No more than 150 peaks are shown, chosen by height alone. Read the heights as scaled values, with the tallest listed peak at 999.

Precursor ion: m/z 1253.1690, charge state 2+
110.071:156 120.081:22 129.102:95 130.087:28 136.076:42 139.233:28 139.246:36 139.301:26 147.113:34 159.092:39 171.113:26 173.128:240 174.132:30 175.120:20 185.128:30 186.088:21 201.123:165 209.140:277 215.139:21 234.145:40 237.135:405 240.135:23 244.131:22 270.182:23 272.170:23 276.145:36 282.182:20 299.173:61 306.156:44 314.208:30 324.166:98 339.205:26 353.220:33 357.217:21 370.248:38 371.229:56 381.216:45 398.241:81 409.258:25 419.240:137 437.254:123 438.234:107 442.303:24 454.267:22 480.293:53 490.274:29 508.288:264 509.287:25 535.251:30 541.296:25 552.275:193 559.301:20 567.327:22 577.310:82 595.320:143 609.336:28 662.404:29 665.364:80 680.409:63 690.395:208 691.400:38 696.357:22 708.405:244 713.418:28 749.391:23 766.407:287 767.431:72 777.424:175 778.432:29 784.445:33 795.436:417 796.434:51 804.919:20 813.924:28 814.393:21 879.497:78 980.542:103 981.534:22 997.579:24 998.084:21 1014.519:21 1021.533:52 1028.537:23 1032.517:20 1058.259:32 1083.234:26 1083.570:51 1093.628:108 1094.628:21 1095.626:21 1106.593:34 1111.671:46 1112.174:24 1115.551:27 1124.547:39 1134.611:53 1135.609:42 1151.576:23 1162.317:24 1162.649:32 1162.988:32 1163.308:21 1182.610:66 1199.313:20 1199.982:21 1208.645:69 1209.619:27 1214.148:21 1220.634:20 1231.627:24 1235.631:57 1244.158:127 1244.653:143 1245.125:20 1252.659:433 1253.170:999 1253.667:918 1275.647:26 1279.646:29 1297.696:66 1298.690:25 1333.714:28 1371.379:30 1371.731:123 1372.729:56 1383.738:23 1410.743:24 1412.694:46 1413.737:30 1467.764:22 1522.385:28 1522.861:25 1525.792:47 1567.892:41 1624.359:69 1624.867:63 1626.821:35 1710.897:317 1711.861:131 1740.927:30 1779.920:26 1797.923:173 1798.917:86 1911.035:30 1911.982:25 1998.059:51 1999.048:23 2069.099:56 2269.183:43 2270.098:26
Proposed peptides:
#1 HVSIASLSPELYDLTITINGFSK (firm)
Elemental formula: C114H181N27O36
Theoretical neutral mass: 2504.3163 Da
Intensity explained: 76%
Protein: Aminotransferase (Amuc_1589, B2ULM2)
Position in protein: 216-238
Species: Akkermansia muciniphila
Marked peaks: 147.11 [y1]; 234.15 [y2]; 381.22 [y3]; 438.23 [y4]; 552.28 [y5]; 665.36 [y6]; 766.41 [y7]; 879.50 [y8]; 980.54 [y9]; 1093.63 [y10]; 1208.65 [y11]; 1371.73 [y12]; 1710.90 [y15]; 1797.92 [y16]; 1911.04 [y17]; 1998.06 [y18]; 2069.10 [y19]; 2269.18 [y21]; 237.14 [b2]; 324.17 [b3]; 437.25 [b4]; 508.29 [b5]; 595.32 [b6]; 708.41 [b7]; 795.44 [b8]; 1021.53 [b10]; 1134.61 [b11]; 1297.70 [b12]; 1412.69 [b13]; 1525.79 [b14]; 1626.82 [b15]; 813.92 [b15(2+)]; 129.10 [y1-H2O]; 130.09 [y1-NH3]; 535.25 [y5-NH3]; 749.39 [y7-NH3]; 1467.76 [y13-NH3]; 1779.92 [y16-H2O]; 306.16 [b3-H2O]; 419.24 [b4-H2O]; 490.27 [b5-H2O]; 577.31 [b6-H2O]; 690.40 [b7-H2O]; 777.42 [b8-H2O]; 1279.65 [b12-H2O]; 804.92 [b15-H2O(2+)]; 209.14 [a2]; 409.26 [a4]; 480.29 [a5]; 567.33 [a6]; 680.41 [a7]; 1244.16 [precursor-H2O(2+)]; 1253.17 [precursor(2+)]; 173.13 [internal-SI-CO]; 185.13 [internal-IA]; 201.12 [internal-SI]; 215.14 [internal-LT]; 371.23 [internal-VSIA]; 110.07 [H immonium]; 120.08 [F immonium]; 136.08 [Y immonium]; 174.13 [internal-SI-CO M+1]; 509.29 [b5 M+1]; 691.40 [b7-H2O M+1]; 778.43 [b8-H2O M+1]; 796.43 [b8 M+1]; 1094.63 [y10 M+1]; 1095.63 [y10 M+2]; 1135.61 [b11 M+1]; 1244.65 [precursor-H2O(2+) M+1]; 1253.67 [precursor(2+) M+1]; 1298.69 [b12 M+1]; 1372.73 [y12 M+1]; 1798.92 [y16 M+1]; 1999.05 [y18 M+1]

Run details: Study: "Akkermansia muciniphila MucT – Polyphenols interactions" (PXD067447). Derived from Akkermansia muciniphila ATCC BAA-835. Conditions of this sample: strain: MucT (ATCC BAA-835); material: cells; medium: basal medium; treatment: vehicle control; time: 21 h. The protease used was trypsin. Acquisition: HCD on Orbitrap Exploris 480.